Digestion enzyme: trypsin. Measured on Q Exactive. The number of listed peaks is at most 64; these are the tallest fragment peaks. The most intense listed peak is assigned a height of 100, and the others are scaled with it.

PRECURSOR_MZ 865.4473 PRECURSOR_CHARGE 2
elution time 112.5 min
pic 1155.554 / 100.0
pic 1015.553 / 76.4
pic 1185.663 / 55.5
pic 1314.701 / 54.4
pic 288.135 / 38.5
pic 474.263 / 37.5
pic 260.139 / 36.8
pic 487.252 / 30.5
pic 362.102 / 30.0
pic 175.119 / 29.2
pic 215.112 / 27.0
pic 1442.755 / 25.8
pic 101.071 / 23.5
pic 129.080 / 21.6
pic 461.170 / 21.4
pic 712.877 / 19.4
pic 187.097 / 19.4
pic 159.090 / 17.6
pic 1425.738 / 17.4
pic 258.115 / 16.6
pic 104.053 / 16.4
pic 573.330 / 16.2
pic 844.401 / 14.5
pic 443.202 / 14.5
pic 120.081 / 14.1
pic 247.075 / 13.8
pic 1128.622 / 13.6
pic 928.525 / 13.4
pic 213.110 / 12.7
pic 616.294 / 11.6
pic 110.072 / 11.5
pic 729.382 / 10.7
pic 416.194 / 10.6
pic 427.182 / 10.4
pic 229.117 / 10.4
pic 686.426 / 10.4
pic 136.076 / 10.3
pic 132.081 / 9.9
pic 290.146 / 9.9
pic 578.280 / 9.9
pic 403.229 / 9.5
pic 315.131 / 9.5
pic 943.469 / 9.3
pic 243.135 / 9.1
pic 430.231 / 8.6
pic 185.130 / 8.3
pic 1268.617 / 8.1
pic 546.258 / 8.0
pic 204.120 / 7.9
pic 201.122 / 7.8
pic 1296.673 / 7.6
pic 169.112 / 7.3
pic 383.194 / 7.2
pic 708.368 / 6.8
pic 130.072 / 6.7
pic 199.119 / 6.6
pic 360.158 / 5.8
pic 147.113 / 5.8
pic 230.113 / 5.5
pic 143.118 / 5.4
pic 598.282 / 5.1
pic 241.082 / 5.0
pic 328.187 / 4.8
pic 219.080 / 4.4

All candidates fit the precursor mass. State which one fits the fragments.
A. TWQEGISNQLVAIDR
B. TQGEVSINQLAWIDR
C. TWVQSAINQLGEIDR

A, TWQEGISNQLVAIDR. Totals of matched b and y ions: 14 for A, 6 for B and 6 for C.

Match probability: 0.99
Peak identities: y9 = 1015.55 | y11 = 1185.66 | y12 = 1314.70 | b2 = 288.14 | y4 = 474.26 | a2 = 260.14 | y1 = 175.12 | y13 = 1442.76 | immonium Q = 101.07 | y13-H2O(2+) = 712.88 | immonium W = 159.09 | y13-NH3 = 1425.74 | y5 = 573.33 | y10 = 1128.62 | y8 = 928.53 | b3 = 416.19 | internal-ID = 229.12 | y6 = 686.43 | y2 = 290.15 | y3 = 403.23 | internal-QEG = 315.13 | internal-AI = 185.13 | internal-IS = 201.12 | y12-H2O = 1296.67